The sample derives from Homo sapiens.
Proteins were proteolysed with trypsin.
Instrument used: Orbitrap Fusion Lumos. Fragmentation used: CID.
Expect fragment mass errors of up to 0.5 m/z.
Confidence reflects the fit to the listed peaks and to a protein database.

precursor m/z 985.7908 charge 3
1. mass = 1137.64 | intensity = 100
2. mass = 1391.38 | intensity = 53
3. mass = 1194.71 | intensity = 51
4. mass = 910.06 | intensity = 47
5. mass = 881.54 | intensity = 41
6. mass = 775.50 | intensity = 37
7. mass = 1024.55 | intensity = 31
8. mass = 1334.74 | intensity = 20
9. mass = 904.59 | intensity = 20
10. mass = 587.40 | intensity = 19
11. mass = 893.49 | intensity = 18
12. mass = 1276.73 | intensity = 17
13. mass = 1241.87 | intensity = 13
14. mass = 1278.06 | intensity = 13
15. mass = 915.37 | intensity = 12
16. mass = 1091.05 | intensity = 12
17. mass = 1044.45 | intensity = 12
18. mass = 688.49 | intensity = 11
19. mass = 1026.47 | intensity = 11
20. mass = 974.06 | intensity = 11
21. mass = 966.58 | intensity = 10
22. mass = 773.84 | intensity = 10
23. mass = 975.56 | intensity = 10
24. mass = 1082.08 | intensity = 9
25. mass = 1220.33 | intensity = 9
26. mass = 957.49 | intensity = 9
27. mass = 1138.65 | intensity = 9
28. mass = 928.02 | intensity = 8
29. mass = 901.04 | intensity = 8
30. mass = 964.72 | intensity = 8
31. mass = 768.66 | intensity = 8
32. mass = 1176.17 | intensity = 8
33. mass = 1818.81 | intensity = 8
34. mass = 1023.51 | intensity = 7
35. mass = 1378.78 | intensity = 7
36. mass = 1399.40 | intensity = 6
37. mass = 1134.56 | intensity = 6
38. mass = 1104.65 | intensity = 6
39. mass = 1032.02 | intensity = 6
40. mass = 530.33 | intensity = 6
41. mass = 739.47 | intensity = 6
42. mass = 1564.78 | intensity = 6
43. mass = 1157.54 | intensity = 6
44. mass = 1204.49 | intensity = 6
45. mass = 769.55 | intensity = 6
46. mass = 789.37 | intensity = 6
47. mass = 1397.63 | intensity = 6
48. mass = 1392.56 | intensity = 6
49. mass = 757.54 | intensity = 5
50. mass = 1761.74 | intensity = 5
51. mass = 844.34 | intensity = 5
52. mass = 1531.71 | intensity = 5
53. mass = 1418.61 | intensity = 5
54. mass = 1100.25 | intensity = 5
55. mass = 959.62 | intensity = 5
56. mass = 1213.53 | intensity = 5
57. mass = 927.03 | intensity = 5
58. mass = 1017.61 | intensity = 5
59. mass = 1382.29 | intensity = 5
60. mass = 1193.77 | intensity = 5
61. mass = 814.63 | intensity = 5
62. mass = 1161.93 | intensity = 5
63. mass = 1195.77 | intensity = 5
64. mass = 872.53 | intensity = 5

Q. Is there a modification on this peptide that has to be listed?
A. Modified: yes (a TMT 6/10/11-plex tag on the N-terminus and carbamidomethylation on C1).

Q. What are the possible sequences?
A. [+229.1629]-C[+57.0215]SLSSEMLGPSWDGDEAESTGEIIR
P(correct): 99%

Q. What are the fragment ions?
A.
530.33  y4
587.40  y5
688.49  y6
757.54  y7-H2O
775.50  y7
789.37  y14(2+)
872.53  y16-H2O(2+)
881.54  y16(2+)
893.49  b6
901.04  y17-H2O(2+)
904.59  y8
910.06  y17(2+)
957.49  y18-H2O(2+) or y9-H2O
966.58  y18(2+)
975.56  y9
1017.61  b17-H2O(2+)
1024.55  b7
1026.47  b17(2+)
1032.02  y19(2+)
1082.08  b18-H2O(2+)
1091.05  b18(2+)
1104.65  y10
1134.56  b19(2+)
1137.64  b8
1138.65  b8 M+1
1176.17  b20-H2O(2+)
1194.71  b9
1195.77  b9 M+1
1213.53  b21(2+)
1276.73  y12
1278.06  b22(2+)
1334.74  b23(2+)
1378.78  b11
1382.29  b24-H2O(2+)
1391.38  b24(2+)
1564.78  b12
1761.74  y16
1818.81  y17

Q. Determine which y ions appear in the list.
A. y4, y5, y6, y7, y8, y9, y10, y12, y14, y16, y17, y18 and y19.